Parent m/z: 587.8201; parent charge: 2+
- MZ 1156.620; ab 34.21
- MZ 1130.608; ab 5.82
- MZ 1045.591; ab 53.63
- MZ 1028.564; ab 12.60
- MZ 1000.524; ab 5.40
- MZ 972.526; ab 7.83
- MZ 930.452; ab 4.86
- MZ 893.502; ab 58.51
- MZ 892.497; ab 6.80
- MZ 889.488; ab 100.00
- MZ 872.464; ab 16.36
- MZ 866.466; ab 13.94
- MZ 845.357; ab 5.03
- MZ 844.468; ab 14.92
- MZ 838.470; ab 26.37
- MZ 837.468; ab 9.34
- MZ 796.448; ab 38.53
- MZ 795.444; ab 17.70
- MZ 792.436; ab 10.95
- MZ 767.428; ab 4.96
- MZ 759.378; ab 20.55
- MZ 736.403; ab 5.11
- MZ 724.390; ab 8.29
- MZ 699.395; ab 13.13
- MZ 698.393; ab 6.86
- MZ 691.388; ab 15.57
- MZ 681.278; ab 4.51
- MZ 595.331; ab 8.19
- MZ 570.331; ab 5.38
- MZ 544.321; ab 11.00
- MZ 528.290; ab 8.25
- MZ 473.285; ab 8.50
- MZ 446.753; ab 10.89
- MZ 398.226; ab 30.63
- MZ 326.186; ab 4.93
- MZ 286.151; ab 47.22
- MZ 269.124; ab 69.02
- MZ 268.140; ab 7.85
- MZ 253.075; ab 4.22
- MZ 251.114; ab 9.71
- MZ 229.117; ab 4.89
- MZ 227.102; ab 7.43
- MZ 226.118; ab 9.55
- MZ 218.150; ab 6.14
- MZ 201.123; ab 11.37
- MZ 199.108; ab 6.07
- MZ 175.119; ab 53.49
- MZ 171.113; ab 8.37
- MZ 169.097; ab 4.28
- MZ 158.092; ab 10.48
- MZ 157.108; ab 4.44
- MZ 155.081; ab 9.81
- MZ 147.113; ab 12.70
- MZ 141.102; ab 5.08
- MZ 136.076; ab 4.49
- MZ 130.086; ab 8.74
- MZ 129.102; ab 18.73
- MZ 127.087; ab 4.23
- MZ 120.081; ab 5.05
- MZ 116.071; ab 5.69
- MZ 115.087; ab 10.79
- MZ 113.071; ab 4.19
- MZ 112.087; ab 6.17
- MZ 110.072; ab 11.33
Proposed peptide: ERPTFAGIQR (prob. 99%)
Calculated mass: 1173.6255 Da
Precursor error: +0.2 ppm
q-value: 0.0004
Peak identities:
175.119 y1
473.285 y4
544.321 y5
691.388 y6
792.436 y7
889.488 y8
1045.591 y9
286.151 b2
759.378 b7
872.464 b8
1000.524 b9
157.108 y1-H2O
158.092 y1-NH3
1028.564 y9-NH3
268.140 b2-H2O
269.124 b2-NH3
844.468 a8
972.526 a9
171.113 internal GI
199.108 internal PT
112.087 imm(R-NH3)
120.081 imm(F)

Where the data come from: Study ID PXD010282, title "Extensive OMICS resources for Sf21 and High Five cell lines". Species in the dataset: Spodoptera frugiperda and Trichoplusia ni. The sample: strain: Sf21; material: cells; extract: tryptic peptides, high pH reversed-phase prefractionated; method: MaxQuant Andromeda peak list, HCD FTMS. Proteins were digested with trypsin. These are deconvoluted peaks, so an ion of higher charge, the precursor included, can appear at its 1+ m/z.